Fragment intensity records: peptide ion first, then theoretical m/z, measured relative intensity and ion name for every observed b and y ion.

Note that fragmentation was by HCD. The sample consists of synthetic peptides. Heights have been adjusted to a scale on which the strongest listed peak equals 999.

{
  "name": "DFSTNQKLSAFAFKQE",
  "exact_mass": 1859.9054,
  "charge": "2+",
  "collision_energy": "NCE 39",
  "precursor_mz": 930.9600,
  "mz_values": [148.060,263.103,276.119,350.135,404.214,451.182,551.282,565.225,622.320,693.284,821.379,934.463,1092.532],
  "intensity_values": [178,999,535,321,963,89,161,161,143,321,89,214,89],
  "ann": ["y(1)+","b(2)+","y(2)+","b(3)+","y(3)+","b(4)+","y(4)+","b(5)+","y(5)+","b(6)+","b(7)+","b(8)+","b(10)+"]
}

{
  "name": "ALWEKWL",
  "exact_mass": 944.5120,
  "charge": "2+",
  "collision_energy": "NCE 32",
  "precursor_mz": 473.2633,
  "mz_values": [132.102,185.128,318.181,371.208,381.203,437.745,446.276,500.250,575.319,761.398,814.425],
  "intensity_values": [291,658,607,76,177,51,999,76,544,683,76],
  "ann": ["y(1)+","b(2)+","y(2)+","b(3)+","y(5)++","y(6)++","y(3)+","b(4)+","y(4)+","y(5)+","b(6)+"]
}

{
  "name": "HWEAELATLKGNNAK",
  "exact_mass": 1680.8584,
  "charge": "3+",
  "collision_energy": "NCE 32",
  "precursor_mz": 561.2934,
  "mz_values": [147.113,218.150,316.180,372.722,383.680,419.198,423.246,446.236,453.188,458.764,503.257,515.306,524.225,579.828,615.346,631.352,653.268,675.844,679.867,732.865,744.436,766.352,772.907,837.389,845.484,916.521,938.437,1029.605,1051.521],
  "intensity_values": [290,50,140,140,120,40,190,50,110,60,999,50,190,40,240,979,789,160,410,100,470,579,509,360,549,330,200,60,130],
  "ann": ["y(1)+","y(2)+","y(6)++","y(7)++","b(6)++","b(7)++","y(8)++","y(4)+","b(3)+","y(9)++","y(5)+","y(10)++","b(4)+","y(11)++","y(12)++","y(6)+","b(5)+","b(12)++","y(13)++","b(13)++","y(7)+","b(6)+","y(14)++","b(7)+","y(8)+","y(9)+","b(8)+","y(10)+","b(9)+"]
}

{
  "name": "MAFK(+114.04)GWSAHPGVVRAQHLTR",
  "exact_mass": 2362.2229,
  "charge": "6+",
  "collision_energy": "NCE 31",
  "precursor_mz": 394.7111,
  "mz_values": [175.119,195.129,203.085,263.658,276.167,379.560,389.251,411.911,441.257,457.597,490.791,510.287,526.310,540.325,568.836,572.313,591.320,617.362,685.892,721.410,725.405,764.926,886.477],
  "intensity_values": [70,20,60,10,90,30,80,300,20,70,70,130,30,60,440,50,70,999,70,60,30,120,30],
  "ann": ["y(1)+","y(3)++","b(2)+","y(4)++","y(2)+","y(10)+++","y(3)+","y(11)+++","y(7)++","y(12)+++","y(8)++","y(14)+++","y(4)+","y(9)++","y(10)++","y(15)+++","y(16)+++","y(11)++","y(12)++","y(13)++","y(6)+","y(14)++","y(16)++"]
}

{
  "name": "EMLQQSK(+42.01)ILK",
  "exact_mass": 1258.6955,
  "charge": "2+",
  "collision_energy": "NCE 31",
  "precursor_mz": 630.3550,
  "mz_values": [147.113,260.197,261.090,373.281,374.174,443.771,500.314,543.386,630.419,758.477,886.536,999.620],
  "intensity_values": [350,290,589,150,50,60,90,170,999,959,669,490],
  "ann": ["y(1)+","y(2)+","b(2)+","y(3)+","b(3)+","y(7)++","y(8)++","y(4)+","y(5)+","y(6)+","y(7)+","y(8)+"]
}

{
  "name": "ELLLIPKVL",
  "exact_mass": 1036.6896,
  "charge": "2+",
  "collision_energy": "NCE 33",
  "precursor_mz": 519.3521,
  "mz_values": [132.102,231.170,243.134,285.205,356.218,359.265,456.318,469.302,569.402,682.486,795.570],
  "intensity_values": [308,42,383,11,191,85,999,64,330,106,106],
  "ann": ["y(1)+","y(2)+","b(2)+","y(5)++","b(3)+","y(3)+","y(4)+","b(4)+","y(5)+","y(6)+","y(7)+"]
}

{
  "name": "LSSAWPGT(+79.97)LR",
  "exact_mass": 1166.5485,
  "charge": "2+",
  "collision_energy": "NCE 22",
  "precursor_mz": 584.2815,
  "mz_values": [175.119,201.123,288.203,359.193,405.189,469.217,484.223,545.272,623.291,809.371,880.408,967.440,1054.472],
  "intensity_values": [40,100,50,80,60,40,50,320,999,240,50,100,40],
  "ann": ["y(1)+","b(2)+","y(2)+","b(4)+","y(6)++","y(3)+","y(8)++","b(5)+","y(5)+","y(6)+","y(7)+","y(8)+","y(9)+"]
}